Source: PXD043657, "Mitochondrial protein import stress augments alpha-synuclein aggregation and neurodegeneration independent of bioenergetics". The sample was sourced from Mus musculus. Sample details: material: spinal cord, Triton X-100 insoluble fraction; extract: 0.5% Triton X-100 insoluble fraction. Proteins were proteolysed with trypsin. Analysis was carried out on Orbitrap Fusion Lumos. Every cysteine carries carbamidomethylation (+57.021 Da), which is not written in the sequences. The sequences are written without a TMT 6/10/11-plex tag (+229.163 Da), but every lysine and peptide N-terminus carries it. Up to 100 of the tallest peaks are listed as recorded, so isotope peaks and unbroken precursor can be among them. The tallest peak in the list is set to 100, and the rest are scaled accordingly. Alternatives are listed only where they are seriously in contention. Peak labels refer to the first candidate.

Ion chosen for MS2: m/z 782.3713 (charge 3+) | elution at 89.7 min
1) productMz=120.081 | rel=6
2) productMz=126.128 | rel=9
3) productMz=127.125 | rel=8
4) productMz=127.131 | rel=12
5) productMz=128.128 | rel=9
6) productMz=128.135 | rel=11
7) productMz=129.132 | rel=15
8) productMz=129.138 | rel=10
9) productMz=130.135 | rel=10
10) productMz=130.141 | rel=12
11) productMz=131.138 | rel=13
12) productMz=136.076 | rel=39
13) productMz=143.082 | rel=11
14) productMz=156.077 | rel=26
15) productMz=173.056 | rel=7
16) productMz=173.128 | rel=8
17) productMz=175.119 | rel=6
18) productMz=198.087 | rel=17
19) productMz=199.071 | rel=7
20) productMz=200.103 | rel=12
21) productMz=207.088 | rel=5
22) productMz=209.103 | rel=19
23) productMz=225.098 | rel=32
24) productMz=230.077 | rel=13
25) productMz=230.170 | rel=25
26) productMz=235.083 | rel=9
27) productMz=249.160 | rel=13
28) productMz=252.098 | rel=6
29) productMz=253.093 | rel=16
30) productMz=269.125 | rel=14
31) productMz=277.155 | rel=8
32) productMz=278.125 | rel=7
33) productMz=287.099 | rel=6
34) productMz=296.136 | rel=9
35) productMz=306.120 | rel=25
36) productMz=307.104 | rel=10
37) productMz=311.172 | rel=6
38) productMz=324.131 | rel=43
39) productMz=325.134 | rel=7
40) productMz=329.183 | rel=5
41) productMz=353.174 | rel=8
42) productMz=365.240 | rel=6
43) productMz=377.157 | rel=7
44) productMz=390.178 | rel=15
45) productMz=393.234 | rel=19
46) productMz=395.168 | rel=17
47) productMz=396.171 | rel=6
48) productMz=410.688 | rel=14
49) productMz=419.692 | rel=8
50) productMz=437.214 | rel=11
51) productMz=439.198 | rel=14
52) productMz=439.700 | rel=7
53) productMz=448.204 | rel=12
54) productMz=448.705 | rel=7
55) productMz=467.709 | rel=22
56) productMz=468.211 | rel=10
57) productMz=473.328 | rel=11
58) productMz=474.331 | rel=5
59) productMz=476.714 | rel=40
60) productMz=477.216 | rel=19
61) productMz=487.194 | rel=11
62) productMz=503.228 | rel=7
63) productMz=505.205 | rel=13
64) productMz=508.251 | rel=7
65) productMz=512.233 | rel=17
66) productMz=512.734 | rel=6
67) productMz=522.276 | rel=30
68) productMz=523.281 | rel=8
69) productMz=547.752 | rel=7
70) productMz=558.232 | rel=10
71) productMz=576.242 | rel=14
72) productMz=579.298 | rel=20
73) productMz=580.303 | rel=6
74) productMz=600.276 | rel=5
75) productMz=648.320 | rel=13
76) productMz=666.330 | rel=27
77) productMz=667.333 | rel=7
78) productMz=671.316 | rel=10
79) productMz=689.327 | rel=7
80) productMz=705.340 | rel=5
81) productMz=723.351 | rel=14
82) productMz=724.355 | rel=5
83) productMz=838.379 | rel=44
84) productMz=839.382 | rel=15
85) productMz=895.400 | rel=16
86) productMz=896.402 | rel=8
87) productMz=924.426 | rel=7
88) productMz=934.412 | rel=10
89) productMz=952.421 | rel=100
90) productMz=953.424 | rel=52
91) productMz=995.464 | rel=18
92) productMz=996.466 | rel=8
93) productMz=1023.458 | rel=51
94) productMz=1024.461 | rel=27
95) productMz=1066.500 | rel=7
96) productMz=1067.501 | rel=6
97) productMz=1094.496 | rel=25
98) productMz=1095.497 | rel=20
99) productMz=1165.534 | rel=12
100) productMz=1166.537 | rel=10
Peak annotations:
  390.178 y3 +HAY
  505.205 y4 +N[Deamidated]
  576.242 y5 +A
  689.327 y6 +I
  393.234 b1 +Y
  522.276 b2 +E
  579.298 b3 +G
  666.330 b4 +S
  723.351 b5 +G
  838.379 b6 +D
  895.400 b7 +G
  952.421 b8 +G
  1023.458 b9 +A
  1094.496 b10 +A
  1165.534 b11 +A
  487.194 y4-H2O
  648.320 b4-H2O
  705.340 b5-H2O
  934.412 b8-H2O
  365.240 a1
  924.426 a8
  995.464 a9
  1066.500 a10
  200.103 internal GAA
  230.077 internal GDG
  287.099 internal GDGG
  311.172 internal QSL-H2O
  324.131 internal AN[Deamidated]H
  329.183 internal QSL
  395.168 internal AN[Deamidated]HA
  437.214 internal IAN[Deamidated]H
  136.076 imm. Y
  230.170 tag ion
  126.128 tag reporter
  127.125 tag reporter
  127.131 tag reporter
  128.128 tag reporter
  128.135 tag reporter
  129.132 tag reporter
  129.138 tag reporter
  130.135 tag reporter
  130.141 tag reporter
  131.138 tag reporter
  325.134 internal AN[Deamidated]H+i
  396.171 internal AN[Deamidated]HA+i
  523.281 b2+i
  580.303 b3+i
  667.333 b4+i
  724.355 b5+i
  839.382 b6+i
  896.402 b7+i
  953.424 b8+i
  996.466 a9+i
  1024.461 b9+i
  1067.501 a10+i
  1095.497 b10+i
  1166.537 b11+i
Peptide matches:
  YEGSGDGGAAAQSLYIAN[Deamidated]HAY - secure, 99%
Elemental formula: C100[13C]4H150N25[15N]O36
Calculated mass: 2344.0811 Da
Precursor error: +4.7 ppm
Share of listed intensity explained: 65%
Bond coverage: 15 of 20
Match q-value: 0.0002
Protein match: Fructose-bisphosphate aldolase C (Aldoc, P05063)
Taxon: Mus musculus
Neutral mass: 2344.092 Da